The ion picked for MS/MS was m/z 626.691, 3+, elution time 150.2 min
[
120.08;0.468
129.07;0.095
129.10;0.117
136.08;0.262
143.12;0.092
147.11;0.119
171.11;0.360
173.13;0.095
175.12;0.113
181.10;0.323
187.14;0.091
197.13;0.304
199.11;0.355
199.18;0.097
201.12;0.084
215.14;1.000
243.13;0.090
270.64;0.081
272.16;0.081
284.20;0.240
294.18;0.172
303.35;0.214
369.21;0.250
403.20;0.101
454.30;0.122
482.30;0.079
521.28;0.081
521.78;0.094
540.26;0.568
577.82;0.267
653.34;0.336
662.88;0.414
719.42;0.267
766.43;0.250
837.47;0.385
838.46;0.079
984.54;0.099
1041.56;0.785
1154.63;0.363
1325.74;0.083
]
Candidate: DIPTIAILGFALLHNNR - 0.99
Theoretical neutral mass: 1877.0523 Da
Matched intensity: 72%
Cleavages seen: 9 of 16
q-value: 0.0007
Residues the ladder does not order: D1-I7
Fragment ions: 120.08 imm(F), 143.12 internal LG-28, 171.11 internal LG, 175.12 y1, 181.10 internal PT-18, 187.14 internal TI-28, 197.13 internal TI-18, 199.11 internal PT, 201.12 a2, 215.14 internal TI, 270.64 y4(2+), 284.20 internal ILG, 403.20 y3, 521.28 y9(2+), 521.78 y9(2+) iso1, 540.26 y4, 577.82 y10(2+), 653.34 y5, 766.43 y6, 837.47 y7, 984.54 y8, 1041.56 y9, 1154.63 y10

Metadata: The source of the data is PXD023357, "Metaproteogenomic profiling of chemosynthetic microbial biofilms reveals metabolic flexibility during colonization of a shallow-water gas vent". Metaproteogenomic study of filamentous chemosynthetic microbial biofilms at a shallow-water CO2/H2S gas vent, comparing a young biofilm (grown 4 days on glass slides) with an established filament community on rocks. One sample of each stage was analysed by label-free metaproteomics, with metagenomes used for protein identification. Recorded for this sample: organism: microbial mat metagenome (Epsilon- and Gammaproteobacteria); material: filamentous microbial biofilm; setting: shallow-water marine gas vent, about 3 m depth; extract: total protein, Laemmli buffer and urea, in-gel trypsin digest; method: label-free nanoLC-MS/MS, C18, Q Exactive HF, data-dependent acquisition. Cleavage enzyme: trypsin.